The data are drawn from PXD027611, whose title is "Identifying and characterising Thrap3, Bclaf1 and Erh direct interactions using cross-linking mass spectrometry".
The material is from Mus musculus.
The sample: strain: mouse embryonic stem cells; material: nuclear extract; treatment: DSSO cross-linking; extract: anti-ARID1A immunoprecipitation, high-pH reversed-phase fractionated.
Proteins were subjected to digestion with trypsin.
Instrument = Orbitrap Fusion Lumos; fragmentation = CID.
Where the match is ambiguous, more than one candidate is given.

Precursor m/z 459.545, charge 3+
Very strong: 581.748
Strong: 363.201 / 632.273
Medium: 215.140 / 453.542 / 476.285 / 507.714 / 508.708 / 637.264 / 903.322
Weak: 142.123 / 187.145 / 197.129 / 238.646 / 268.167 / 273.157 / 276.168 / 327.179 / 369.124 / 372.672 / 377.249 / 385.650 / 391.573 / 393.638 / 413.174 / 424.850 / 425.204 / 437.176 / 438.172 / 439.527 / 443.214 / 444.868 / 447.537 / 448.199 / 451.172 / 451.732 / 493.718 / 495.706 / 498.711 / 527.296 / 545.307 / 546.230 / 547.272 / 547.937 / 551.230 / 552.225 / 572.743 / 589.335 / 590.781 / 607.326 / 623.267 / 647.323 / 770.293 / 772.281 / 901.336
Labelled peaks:
- 581.748: y10²⁺
- 363.201: y3
- 632.273: y11²⁺
- 476.285: y4
- 215.140: b2
- 453.542: precursor-H2O³⁺
- 546.230: y9²⁺
- 901.336: b8
- 187.145: a2
- 572.743: y10-H2O²⁺
- 623.267: y11-H2O²⁺
- 276.168: y2
- 238.646: y4²⁺
- 607.326: y5
- 495.706: y8²⁺
- 372.672: y6²⁺
- 268.167: b3-H2O
- 197.129: b2-H2O
Candidate sequences:
- ITATMDDMLSTR with a sodium ion in place of a proton (+21.982 Da); the site is not settled: strong
Measured neutral mass: 1375.613 Da